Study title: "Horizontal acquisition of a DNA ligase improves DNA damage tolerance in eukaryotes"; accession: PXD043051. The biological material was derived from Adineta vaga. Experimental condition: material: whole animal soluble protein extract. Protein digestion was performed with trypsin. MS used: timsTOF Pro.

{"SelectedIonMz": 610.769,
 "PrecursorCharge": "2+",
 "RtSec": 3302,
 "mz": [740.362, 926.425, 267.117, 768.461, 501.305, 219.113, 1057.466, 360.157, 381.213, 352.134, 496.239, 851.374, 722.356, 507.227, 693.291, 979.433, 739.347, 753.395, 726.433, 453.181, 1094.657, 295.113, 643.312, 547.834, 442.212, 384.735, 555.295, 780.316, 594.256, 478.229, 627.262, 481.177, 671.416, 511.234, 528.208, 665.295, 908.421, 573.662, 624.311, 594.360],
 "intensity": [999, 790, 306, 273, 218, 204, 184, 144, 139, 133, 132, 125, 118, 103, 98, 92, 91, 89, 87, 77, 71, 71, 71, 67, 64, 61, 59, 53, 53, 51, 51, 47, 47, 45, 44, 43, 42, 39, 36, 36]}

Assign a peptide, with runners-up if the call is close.
1) YMGEPFDFSK	0.99

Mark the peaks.
381.21 (y3+); 496.24 (y4+); 643.31 (y5+); 740.36 (y6+); 926.43 (y8+); 1057.47 (y9+); 295.11 (b2+); 352.13 (b3+); 481.18 (b4+); 478.23 (y4-H2O+); 722.36 (y6-H2O+); 908.42 (y8-H2O+); 267.12 (a2+); 453.18 (a4+); 360.16 (internal PFD); 507.23 (internal PFDF); 594.26 (internal PFDFS)

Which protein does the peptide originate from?
DUF4200 domain-containing protein (XAT740_LOCUS7468, A0A813YV36, Adineta ricciae), residues 424 to 433 (shared; other genes: 2).

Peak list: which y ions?
y3, y4, y5, y6, y8 and y9.

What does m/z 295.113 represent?
Ion b2+ is the peak at m/z 295.113: the first 2 residues (YM), charge 1+.

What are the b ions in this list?
b2, b3 and b4.